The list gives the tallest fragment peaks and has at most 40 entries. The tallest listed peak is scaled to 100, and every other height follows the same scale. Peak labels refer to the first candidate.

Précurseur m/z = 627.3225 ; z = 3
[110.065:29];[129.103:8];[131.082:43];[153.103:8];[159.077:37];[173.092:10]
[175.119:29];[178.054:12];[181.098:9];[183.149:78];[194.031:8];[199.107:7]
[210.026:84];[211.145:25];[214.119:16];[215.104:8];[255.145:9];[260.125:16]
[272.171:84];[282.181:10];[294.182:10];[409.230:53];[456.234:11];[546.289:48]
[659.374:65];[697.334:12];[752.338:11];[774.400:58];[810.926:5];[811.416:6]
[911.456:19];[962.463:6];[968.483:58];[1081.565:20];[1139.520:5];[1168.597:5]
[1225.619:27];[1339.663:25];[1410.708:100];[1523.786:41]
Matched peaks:
- a2, 131.082
- b2, 159.077
- int AT, 173.092
- y1, 175.119
- int TP-H2O, 181.098
- int PI-CO, 183.149
- int TP, 199.107
- int PI, 211.145
- y2-NH3, 255.145
- b3, 260.125
- y2, 272.171
- int PIA, 282.181
- y3, 409.230
- y7^2, 456.234
- y4, 546.289
- y5, 659.374
- y13-NH3^2, 697.334
- y6, 774.400
- y15^2, 810.926
- y7, 911.456
- y8, 968.483
- y9, 1081.565
- y10, 1168.597
- y11, 1225.619
- y12, 1339.663
- y13, 1410.708
- y14, 1523.786
Proposed sequence: SATPIANGSLGHDIHHPR
ID confidence: confident
Error: +0.4 ppm; Cleavage: one end was not made by the enzyme

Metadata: Digest: trypsin. The peptides were measured on Q Exactive HF.